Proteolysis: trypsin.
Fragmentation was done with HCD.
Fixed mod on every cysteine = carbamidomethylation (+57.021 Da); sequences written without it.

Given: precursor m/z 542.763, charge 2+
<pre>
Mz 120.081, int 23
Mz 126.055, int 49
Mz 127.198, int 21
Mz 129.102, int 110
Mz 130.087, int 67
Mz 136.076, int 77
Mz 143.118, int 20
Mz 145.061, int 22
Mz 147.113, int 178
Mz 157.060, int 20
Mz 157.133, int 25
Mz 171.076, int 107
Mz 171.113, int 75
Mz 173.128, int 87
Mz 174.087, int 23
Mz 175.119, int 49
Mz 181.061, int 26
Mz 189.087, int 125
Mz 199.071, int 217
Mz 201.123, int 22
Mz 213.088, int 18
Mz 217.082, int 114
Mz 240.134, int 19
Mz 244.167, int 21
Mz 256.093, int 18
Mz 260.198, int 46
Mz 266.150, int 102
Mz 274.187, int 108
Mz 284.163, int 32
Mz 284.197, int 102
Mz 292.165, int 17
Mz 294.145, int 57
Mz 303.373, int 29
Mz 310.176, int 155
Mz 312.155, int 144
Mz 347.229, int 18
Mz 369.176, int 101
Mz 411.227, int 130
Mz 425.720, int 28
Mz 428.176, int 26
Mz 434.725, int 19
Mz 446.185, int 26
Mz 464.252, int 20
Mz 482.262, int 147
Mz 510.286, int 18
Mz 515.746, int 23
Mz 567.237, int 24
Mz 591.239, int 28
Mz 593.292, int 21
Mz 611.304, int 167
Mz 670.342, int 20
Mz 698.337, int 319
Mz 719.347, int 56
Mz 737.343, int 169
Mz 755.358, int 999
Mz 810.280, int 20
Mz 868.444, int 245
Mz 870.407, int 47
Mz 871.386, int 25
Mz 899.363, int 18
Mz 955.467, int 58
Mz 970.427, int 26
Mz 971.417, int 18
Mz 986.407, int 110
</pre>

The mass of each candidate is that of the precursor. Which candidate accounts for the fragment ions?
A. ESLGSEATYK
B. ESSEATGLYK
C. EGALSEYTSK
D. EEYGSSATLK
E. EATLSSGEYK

ESLGSEATYK, choice A.

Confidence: 99%
Fragment ions: y1-H2O = 129.102; y1-NH3 = 130.087; immonium Y = 136.076; internal-LG-CO = 143.118; internal-GS = 145.061; y1 = 147.113; internal-LG = 171.113; internal-SL-CO = 173.128; a2 = 189.087; b2-H2O = 199.071; internal-SL = 201.123; b2 = 217.082; y2-H2O = 292.165; y2 = 310.176; b3-H2O = 312.155; b4-H2O = 369.176; y3 = 411.227; y8-H2O²⁺ = 425.720; y8²⁺ = 434.725; y4-H2O = 464.252; y4 = 482.262; y5-H2O = 593.292; y5 = 611.304; y6 = 698.337; y7-H2O = 737.343; y7 = 755.358; y8 = 868.444; y9 = 955.467